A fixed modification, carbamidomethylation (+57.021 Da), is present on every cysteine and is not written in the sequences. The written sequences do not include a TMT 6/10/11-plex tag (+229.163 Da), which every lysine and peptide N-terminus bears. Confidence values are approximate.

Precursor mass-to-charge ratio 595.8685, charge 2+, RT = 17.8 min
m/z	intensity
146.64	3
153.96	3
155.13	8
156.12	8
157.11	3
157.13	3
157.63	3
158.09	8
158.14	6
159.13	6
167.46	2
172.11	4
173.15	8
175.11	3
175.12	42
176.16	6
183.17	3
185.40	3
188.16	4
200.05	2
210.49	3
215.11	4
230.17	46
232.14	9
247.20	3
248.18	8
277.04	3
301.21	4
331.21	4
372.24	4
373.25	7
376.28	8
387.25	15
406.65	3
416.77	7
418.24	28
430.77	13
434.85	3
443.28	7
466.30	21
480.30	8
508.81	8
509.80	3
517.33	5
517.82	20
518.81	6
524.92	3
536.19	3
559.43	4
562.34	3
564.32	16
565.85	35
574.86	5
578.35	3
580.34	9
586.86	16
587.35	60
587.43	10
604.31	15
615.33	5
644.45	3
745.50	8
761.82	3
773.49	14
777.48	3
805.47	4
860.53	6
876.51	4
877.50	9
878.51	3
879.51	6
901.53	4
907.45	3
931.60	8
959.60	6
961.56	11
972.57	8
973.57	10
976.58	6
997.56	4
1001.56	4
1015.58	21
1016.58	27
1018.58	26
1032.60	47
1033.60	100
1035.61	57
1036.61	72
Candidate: KGESVGR
Confidence in the match: 99%
Mods: only the fixed ones; Error: +3.3 ppm; Matched intensity: 31%; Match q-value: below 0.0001; Source protein: Microtubule-associated protein 1A (Map1a, Q9QYR6); Organism: Mus musculus; Order not fixed by the main ion series: none
Explained peaks: {"175.12": "y1", "232.14": "y2", "331.21": "y3", "418.24": "y4", "604.31": "y6", "587.43": "b1", "644.45": "b2", "773.49": "b3", "860.53": "b4", "430.77": "b4++", "959.60": "b5", "480.30": "b5++", "508.81": "b6++", "157.11": "y1-H2O", "158.09": "y1-NH3", "215.11": "y2-NH3", "559.43": "a1", "745.50": "a3", "931.60": "a5", "586.86": "parent-H2O++", "587.35": "parent-NH3++", "230.17": "intact tag"}

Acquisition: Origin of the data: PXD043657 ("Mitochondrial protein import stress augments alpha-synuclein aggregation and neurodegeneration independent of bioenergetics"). The sample was obtained from Mus musculus. Sample details: material: spinal cord, Triton X-100 insoluble fraction; extract: 0.5% Triton X-100 insoluble fraction. Enzymatic digestion was performed using trypsin. MS/MS acquired on Orbitrap Fusion Lumos.